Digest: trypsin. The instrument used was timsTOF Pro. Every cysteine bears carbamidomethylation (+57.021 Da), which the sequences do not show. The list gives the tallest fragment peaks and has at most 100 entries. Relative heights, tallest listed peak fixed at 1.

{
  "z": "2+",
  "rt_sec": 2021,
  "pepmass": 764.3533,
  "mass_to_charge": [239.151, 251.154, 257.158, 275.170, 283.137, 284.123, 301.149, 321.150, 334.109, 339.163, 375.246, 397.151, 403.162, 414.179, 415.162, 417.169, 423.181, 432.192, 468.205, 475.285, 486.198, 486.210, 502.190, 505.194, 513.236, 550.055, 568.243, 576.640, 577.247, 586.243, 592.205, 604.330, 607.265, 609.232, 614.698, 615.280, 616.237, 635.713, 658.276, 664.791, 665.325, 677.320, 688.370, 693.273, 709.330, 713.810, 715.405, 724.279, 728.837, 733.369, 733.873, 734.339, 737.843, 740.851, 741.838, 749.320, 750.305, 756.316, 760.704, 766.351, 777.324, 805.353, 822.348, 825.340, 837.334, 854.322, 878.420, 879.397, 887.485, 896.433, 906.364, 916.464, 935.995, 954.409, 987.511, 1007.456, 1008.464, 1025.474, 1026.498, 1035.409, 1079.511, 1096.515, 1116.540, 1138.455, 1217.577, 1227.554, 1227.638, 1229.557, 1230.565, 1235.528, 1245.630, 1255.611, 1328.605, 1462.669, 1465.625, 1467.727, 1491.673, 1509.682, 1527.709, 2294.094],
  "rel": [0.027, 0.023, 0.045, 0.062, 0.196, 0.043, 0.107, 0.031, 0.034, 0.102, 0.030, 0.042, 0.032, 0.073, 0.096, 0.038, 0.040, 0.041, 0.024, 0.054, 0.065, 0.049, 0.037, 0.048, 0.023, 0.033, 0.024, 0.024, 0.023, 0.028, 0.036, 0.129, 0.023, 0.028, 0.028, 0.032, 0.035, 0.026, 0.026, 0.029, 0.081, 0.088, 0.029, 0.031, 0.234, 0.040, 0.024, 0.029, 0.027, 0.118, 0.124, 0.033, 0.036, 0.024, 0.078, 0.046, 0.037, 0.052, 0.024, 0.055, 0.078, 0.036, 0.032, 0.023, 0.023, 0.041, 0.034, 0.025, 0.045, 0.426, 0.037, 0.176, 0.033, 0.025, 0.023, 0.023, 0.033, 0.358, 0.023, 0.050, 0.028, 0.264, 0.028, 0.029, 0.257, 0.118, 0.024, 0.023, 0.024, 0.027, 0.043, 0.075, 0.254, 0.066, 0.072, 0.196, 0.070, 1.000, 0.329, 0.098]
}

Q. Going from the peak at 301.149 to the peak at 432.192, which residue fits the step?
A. The spacing of 131.043 matches methionine (M), whose residue mass is 131.040.

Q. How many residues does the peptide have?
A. 13 residues long.

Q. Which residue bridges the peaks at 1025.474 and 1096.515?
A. The observed gap, 71.041, agrees with the residue mass of alanine (A), 71.037.

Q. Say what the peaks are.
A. 275.170: y2 | 475.285: y4 | 604.330: y5 | 733.369: y6 | 896.433: y7 | 1025.474: y8 | 513.236: y8++ | 1096.515: y9 | 1227.554: y10 | 1328.605: y11 | 301.149: b3 | 432.192: b4 | 257.158: y2-H2O | 878.420: y7-H2O | 879.397: y7-NH3 | 1007.456: y8-H2O | 283.137: b3-H2O | 284.123: b3-NH3 | 414.179: b4-H2O | 415.162: b4-NH3 | 486.198: b5-NH3 | 777.324: b7-H2O | 906.364: b8-H2O | 1035.409: b9-H2O | 1235.528: b11-H2O

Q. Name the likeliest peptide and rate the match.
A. QATMAEYEETVQK (very strong, 99%)

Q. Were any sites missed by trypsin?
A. No, none.

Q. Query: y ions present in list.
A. y2, y4, y5, y6, y7, y8, y9, y10 and y11.

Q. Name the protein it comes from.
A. Alpha-aminoadipic semialdehyde dehydrogenase (A0A8C2HF38, Cyprinus carpio), residues 98 to 110 (not unique: other genes encoding it, 26).